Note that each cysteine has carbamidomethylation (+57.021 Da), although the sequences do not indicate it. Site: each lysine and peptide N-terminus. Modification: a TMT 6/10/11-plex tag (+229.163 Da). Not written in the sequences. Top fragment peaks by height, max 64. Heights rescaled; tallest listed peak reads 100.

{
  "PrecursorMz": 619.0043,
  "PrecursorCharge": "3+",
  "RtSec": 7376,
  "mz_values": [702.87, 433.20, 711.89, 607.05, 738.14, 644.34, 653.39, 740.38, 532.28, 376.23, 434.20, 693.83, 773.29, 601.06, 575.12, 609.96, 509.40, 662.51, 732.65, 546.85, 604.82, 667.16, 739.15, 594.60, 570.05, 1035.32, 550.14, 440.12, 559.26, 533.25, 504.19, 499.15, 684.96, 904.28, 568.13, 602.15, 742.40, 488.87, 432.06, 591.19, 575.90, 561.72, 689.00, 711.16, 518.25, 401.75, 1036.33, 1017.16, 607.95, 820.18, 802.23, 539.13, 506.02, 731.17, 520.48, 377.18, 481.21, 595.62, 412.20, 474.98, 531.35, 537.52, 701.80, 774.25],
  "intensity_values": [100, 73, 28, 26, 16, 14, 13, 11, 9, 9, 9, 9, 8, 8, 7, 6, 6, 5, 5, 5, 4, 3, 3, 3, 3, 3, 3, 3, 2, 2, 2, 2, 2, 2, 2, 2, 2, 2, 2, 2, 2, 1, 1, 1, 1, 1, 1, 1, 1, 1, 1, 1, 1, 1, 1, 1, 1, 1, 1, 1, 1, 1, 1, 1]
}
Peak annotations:
376.23 y(1) +K
433.20 y(2) +G
532.28 y(3) +V
559.26 y(10)(2+)
738.14 b(4)
1035.32 b(7) +PSI
546.85 b(8)(2+) +G
575.12 b(9)(2+) +G
711.89 b(12)(2+) +SSV
740.38 b(13)(2+) +G
653.39 b(11)-H2O(2+)
702.87 b(12)-H2O(2+)
607.05 y(11)-H2O(2+) or b(3)-H2O
377.18 y(1) 13C
434.20 y(2) 13C
533.25 y(3) 13C
739.15 b(4) 13C
1036.33 b(7) 13C
Peptide call: S(+79.97)LDLPSIGGSSVGK, 0.75; SLDLPS(+79.97)IGGSSVGK, 0.15
Positional isomers that this scan does not fully resolve.
Source protein: Synergin gamma (Synrg, Q5SV85) | Protein positions: 804-817 | Species: Mus musculus

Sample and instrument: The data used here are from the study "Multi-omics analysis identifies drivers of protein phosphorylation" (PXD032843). Species of origin: Mus musculus. Recorded for this sample: strain: Collaborative Cross strains (mixed in multiplex); material: liver; treatment: fasted 6 hours; extract: Fe-NTA phosphopeptide enrichment; multiplexed samples: male and female mice of 58 Collaborative Cross strains plus pooled reference. The digesting enzyme was trypsin. Fragmentation technique: CID. Fragments were measured at unit resolution, so match them within 0.5 m/z.